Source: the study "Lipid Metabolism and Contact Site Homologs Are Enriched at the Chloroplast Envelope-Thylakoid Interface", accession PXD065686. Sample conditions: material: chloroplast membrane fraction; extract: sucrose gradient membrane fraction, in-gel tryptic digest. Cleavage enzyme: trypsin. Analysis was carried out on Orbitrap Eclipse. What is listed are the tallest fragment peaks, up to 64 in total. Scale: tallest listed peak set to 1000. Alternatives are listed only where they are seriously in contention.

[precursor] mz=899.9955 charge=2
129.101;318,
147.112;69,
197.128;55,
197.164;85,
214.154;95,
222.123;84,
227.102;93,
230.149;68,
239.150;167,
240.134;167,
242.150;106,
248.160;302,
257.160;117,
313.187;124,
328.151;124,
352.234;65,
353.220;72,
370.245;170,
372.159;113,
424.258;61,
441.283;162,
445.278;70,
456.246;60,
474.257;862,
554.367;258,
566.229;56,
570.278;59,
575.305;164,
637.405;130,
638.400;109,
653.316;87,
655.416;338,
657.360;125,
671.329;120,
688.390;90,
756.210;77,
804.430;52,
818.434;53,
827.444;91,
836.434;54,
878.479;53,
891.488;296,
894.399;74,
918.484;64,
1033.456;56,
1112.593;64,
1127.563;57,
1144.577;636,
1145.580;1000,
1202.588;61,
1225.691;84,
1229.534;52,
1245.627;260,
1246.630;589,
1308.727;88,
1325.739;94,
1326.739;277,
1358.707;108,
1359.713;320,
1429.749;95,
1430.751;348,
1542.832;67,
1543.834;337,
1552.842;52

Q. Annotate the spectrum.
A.
mz,ion
147.112,y1 +K
248.160,y2 +T
474.257,y4 +PE
575.305,y5 +T
688.390,y6 +L
918.484,y8 +TE
1144.577,y10 +PE
1245.627,y11 +T
1358.707,y12 +L
1429.749,y13 +A
1542.832,y14 +L
257.160,b2 +KQ
370.245,b3 +L
441.283,b4 +A
554.367,b5 +L
655.416,b6 +T
1325.739,b12
129.101,y1-H2O
230.149,y2-H2O
456.246,y4-H2O
239.150,b2-H2O
240.134,b2-NH3
352.234,b3-H2O
353.220,b3-NH3
424.258,b4-NH3
637.405,b6-H2O
818.434,b15-NH3^2+
891.488,precursor-NH3^2+
214.154,internal-QL-CO
227.102,internal-PE
242.150,internal-QL
313.187,internal-QLA
328.151,internal-TPE
570.278,internal-PETEL
671.329,internal-PETELT

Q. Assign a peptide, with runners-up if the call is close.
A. KQLALTPETELTPETK, probability 99%

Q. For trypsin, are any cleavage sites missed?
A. The missed-cleavage count is 1, with no cut after K1.

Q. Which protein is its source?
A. Acyl carrier protein (KIW84_071016, A0A9D4ZVC3, Pisum sativum), residues 72 to 87.

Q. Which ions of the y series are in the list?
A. y1, y2, y4, y5, y6, y8, y10, y11, y12, y13 and y14.